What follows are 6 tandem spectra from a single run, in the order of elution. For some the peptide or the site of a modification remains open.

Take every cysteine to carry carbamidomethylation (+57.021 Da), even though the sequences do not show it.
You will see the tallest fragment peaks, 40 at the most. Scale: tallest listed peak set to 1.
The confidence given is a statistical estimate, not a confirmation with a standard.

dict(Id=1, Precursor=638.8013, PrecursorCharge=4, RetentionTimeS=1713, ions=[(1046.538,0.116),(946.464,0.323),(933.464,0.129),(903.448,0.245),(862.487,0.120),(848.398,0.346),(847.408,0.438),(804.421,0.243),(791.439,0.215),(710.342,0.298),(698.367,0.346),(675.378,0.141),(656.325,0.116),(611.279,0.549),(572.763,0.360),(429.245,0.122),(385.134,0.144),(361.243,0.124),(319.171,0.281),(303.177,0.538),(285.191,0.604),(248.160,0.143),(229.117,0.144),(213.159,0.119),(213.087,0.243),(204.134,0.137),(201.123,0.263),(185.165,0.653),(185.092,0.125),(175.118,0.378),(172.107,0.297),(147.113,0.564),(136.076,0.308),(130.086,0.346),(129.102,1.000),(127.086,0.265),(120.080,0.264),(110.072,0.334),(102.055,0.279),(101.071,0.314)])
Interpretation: IVPDGDQDESGQGGHIVHVYEGSR picked at isotope +1 (90%)
Precursor neutral mass: 2551.176 Da (M+1 peak); Residues whose order the peaks leave open: I1-V2, P3-I16, Y20-E21, G22-S23
Fragment matches:
m/z 101.071: Imm-Q
m/z 102.055: Imm-E
m/z 110.072: Imm-H
m/z 136.076: Imm-Y
m/z 175.118: y1
m/z 185.165: a2
m/z 213.159: b2
m/z 319.171: y3
m/z 385.134: internal PDGD
m/z 611.279: y5
m/z 710.342: y6
m/z 847.408: y7
m/z 946.464: y8

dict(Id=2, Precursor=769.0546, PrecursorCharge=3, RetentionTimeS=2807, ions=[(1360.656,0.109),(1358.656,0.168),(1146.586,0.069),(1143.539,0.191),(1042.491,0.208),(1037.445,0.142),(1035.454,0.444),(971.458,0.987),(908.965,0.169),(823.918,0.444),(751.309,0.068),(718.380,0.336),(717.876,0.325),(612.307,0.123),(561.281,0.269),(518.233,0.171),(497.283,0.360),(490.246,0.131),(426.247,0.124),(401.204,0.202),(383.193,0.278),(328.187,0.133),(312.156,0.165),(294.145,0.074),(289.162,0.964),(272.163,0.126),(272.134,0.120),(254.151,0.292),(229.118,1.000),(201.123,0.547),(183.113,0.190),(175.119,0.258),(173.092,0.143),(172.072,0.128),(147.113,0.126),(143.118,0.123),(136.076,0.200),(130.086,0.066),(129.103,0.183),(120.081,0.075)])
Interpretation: GNDSLAVPDGQGPPDRPIIDNR picked at isotope +2 (90%)
Precursor neutral mass: 2304.142 Da (M+2 peak); Residues whose order the peaks leave open: G1-N2, D3-L5, A6-V7, P8-D9, G10-D20
Fragment matches:
m/z 172.072: b2
m/z 175.119: y1
m/z 272.134: y2-NH3
m/z 289.162: y2
m/z 312.156: internal VPD
m/z 383.193: internal AVPD
m/z 717.876: y13++
m/z 718.380: y13++ 13C
m/z 823.918: y15++
m/z 908.965: y17++
m/z 1037.445: b11-NH3

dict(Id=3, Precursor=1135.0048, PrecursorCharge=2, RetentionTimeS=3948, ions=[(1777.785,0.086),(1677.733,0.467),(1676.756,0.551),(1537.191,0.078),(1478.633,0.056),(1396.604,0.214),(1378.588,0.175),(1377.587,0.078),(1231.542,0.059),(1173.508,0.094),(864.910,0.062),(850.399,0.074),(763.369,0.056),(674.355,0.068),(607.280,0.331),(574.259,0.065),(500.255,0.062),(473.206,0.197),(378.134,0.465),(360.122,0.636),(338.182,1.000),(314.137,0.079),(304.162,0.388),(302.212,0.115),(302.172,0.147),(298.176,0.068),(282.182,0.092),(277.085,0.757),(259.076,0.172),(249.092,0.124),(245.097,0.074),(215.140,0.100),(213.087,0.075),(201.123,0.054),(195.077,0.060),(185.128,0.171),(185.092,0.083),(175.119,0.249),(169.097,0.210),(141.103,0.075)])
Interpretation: M[+15.9949]ETITPTTGFCYSGVGPDYR picked at isotope +1 (99%)
Precursor neutral mass: 2267.995 Da (M+1 peak); Residues whose order the peaks leave open: M1-E2, P6-T7, G9-F10, C11-Y12, G14-V15, G16-D18
Fragment matches:
m/z 175.119: y1
m/z 213.087: b2-CH4SO
m/z 215.140: internal TI
m/z 249.092: a2
m/z 259.076: b2-H2O
m/z 277.085: b2
m/z 314.137: b3-CH4SO
m/z 338.182: y2
m/z 360.122: b3-H2O
m/z 378.134: b3
m/z 473.206: b4-H2O
m/z 574.259: b5-H2O
m/z 607.280: y5
m/z 763.369: y7
m/z 850.399: y8
m/z 1173.508: y10
m/z 1377.587: y12
m/z 1378.588: y12 13C
m/z 1478.633: y13
m/z 1676.756: y15
m/z 1777.785: y16

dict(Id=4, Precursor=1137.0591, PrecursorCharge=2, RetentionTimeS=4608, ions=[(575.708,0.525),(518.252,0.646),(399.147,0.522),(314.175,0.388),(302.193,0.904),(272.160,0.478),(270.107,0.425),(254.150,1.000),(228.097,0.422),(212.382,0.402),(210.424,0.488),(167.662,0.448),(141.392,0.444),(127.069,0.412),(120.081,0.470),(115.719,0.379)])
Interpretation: unidentified
Precursor neutral mass: 2272.104 Da

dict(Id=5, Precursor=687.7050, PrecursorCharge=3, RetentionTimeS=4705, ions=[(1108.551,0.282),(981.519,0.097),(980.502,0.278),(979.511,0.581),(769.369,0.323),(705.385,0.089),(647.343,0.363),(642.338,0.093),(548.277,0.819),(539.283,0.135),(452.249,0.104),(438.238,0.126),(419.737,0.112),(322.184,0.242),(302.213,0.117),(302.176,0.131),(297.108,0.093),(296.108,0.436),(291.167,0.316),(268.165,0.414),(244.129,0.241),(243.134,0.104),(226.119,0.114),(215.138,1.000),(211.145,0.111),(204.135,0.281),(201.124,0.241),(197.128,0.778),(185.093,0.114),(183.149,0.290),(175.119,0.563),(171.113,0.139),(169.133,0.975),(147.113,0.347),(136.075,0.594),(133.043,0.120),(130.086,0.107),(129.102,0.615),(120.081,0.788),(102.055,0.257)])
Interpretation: ELPVAVDKVEPLTETFSGK picked at isotope +2 (99%)
Precursor neutral mass: 2060.093 Da (M+2 peak); Residues whose order the peaks leave open: E1-L2, P3-V9, P11-L12, T13-E14
Fragment matches:
m/z 102.055: a1
m/z 120.081: Imm-F
m/z 129.102: y1-H2O
m/z 130.086: y1-NH3
m/z 147.113: y1
m/z 204.135: y2
m/z 215.138: a2
m/z 243.134: b2
m/z 268.165: internal PVA
m/z 291.167: y3
m/z 438.238: y4
m/z 539.283: y5
m/z 769.369: y7
m/z 979.511: y9
m/z 1108.551: y10

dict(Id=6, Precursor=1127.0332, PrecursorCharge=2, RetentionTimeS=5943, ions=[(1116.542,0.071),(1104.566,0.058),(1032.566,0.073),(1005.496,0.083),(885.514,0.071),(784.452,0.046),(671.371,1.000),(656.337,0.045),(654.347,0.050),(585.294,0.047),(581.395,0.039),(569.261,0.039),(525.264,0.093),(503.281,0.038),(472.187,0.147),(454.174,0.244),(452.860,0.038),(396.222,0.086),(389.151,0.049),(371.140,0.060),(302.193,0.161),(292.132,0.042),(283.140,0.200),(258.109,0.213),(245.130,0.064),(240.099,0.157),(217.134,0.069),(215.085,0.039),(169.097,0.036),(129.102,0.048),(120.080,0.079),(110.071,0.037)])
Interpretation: EQMTLCDAGDVFTIPANLEK picked at isotope +1 (90%)
Precursor neutral mass: 2252.052 Da (M+1 peak); Residues whose order the peaks leave open: E1-Q2, T4-V11, P15-A16, N17-K20
Fragment matches:
m/z 120.080: Imm-F
m/z 129.102: y1-H2O
m/z 169.097: internal PA
m/z 240.099: b2-H2O
m/z 258.109: b2
m/z 283.140: internal PAN
m/z 371.140: b3-H2O
m/z 389.151: b3
m/z 396.222: internal IPAN
m/z 472.187: b4-H2O
m/z 503.281: y4
m/z 525.264: internal PANLE
m/z 654.347: y6-NH3
m/z 671.371: y6
m/z 784.452: y7
m/z 885.514: y8
m/z 1032.566: y9

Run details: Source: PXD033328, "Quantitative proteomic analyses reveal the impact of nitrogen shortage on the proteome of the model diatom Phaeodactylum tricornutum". The analysed material came from Phaeodactylum tricornutum. The study provides a reference proteome of the model diatom Phaeodactylum tricornutum under nitrogen shortage. Cells were grown for 7 days in triplicate flasks in nitrogen-rich (10N10P) or nitrate-free (00N10P) artificial seawater medium, and proteomes were compared by label-free quantitative proteomics. The digesting enzyme was trypsin. Instrument used: Q Exactive HF. Fragmentation used: HCD.